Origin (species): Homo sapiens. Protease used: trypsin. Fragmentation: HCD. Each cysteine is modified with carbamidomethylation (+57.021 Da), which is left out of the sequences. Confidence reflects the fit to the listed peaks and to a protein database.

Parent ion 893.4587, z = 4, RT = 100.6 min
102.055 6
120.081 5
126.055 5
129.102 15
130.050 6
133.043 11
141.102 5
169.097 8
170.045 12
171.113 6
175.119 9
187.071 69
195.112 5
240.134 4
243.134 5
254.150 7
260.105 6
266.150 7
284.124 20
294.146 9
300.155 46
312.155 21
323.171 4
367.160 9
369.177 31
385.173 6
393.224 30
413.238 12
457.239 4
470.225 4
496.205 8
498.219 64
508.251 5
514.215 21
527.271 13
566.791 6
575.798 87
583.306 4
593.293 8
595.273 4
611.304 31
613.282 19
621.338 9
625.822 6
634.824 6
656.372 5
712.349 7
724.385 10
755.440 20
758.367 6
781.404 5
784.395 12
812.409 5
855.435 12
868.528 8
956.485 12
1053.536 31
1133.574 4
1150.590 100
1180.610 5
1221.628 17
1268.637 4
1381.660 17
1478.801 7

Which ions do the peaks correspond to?
102.055 E immonium
120.081 F immonium
133.043 C(cam) immonium
141.102 PA-CO internal
169.097 PA internal
171.113 LG internal
175.119 y1
187.071 GE internal
195.112 PP internal
243.134 EL internal
260.105 VC internal
266.150 APP internal
284.124 PAD internal
294.146 b3-H2O
300.155 LGE internal
312.155 b3
369.177 b4
385.173 PADT internal
393.224 y3
413.238 LGEL internal
470.225 a5
498.219 b5
508.251 y4
514.215 PADTE internal
527.271 y9++
566.791 y10-H2O++
575.798 y10++
583.306 a6
593.293 b6-H2O
611.304 b6
613.282 PADTEV internal
621.338 y5
724.385 b7
781.404 b8
784.395 y6
855.435 y7
956.485 y8
1053.536 y9
1150.590 y10
1180.610 b12
1221.628 y11
1381.660 y12

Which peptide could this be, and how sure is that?
(pyro)-QSLGELIGTLNAAKVPADTEVVCAPPTAYIDFAR (prob. 99%)